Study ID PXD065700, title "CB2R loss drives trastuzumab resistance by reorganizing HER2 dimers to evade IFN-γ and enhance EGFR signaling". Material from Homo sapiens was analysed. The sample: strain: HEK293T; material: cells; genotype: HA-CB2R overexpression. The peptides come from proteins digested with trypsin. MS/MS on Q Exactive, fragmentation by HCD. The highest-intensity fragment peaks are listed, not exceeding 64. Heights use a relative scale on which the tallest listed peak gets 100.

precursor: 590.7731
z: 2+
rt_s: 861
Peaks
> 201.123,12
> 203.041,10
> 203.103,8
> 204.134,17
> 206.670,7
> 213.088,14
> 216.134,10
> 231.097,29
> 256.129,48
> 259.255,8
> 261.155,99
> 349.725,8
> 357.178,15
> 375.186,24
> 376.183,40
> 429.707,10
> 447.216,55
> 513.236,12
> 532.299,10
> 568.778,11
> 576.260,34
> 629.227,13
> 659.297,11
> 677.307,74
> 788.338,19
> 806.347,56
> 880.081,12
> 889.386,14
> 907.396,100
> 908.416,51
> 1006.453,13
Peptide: SSVTETEAD[+57.0215]GK, probability 45%; alternatively SSVTETEADGK[+57.0215], probability 30%
Precursor neutral mass: 1179.532 Da
Ions assigned (top candidate):
201.12  int VT
203.10  int TE-28
204.13  y2
213.09  int TE-18
231.10  int TE
256.13  b3-18
357.18  b4-18
375.19  b4
376.18  y3
447.22  y4
576.26  y5
659.30  y6-18
677.31  y6
788.34  y7-18
806.35  y7
889.39  y8-18
907.40  y8
1006.45  y9